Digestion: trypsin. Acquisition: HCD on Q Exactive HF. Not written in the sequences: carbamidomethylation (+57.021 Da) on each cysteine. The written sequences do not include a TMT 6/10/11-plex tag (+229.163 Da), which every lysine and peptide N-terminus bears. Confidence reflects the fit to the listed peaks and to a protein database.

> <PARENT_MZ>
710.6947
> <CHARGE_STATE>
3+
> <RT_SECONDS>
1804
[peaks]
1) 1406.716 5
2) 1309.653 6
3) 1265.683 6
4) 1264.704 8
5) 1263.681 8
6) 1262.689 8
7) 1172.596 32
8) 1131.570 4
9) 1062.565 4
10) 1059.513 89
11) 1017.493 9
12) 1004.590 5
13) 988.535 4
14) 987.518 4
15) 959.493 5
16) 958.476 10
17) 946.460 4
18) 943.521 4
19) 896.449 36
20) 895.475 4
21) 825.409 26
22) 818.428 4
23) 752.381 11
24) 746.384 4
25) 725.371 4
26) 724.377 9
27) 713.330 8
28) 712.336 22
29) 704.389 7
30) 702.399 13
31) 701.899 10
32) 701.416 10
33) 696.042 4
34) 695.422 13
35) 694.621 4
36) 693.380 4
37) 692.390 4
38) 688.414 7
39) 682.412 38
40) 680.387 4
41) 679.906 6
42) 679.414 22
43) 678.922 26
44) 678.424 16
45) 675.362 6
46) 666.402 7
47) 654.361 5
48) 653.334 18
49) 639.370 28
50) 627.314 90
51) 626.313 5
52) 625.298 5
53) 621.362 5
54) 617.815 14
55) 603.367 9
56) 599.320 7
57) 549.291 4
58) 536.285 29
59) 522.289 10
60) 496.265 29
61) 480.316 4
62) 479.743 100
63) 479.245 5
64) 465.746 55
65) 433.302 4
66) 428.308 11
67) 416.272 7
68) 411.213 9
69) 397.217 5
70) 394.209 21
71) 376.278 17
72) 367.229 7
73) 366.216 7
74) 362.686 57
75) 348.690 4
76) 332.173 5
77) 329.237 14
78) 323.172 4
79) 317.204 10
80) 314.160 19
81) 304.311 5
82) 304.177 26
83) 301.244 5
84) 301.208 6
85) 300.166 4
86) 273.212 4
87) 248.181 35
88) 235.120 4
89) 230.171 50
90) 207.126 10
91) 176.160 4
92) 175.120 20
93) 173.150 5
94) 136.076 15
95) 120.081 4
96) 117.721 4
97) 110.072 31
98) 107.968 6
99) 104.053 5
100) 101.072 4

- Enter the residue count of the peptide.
  Peptide length = 16 residues.

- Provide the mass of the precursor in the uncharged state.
  2129.062 Da. Working: subtract the proton mass 1.00728 from the m/z, then multiply by 3.

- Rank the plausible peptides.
  #1 HEMPPHIYAISESAYR (prob. 0.99)

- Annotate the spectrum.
  175.120 is y1, 625.298 is y5, 825.409 is y7, 896.449 is y8, 1059.513 is y9, 1172.596 is y10, 1309.653 is y11, 1406.716 is y12, 752.381 is y13++, 367.229 is b1, 627.314 is b3, 314.160 is b3++, 362.686 is b4++, 411.213 is b5++, 958.476 is b6, 479.743 is b6++, 536.285 is b7++, 617.815 is b8++, 653.334 is b9++, 599.320 is a3, 207.126 is internal-PH-CO, 235.120 is internal-PH, 332.173 is internal-PPH, 104.053 is imm(M), 110.072 is imm(H), 136.076 is imm(Y), 230.171 is intact tag

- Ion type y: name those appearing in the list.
  y1, y5, y7, y8, y9, y10, y11, y12 and y13.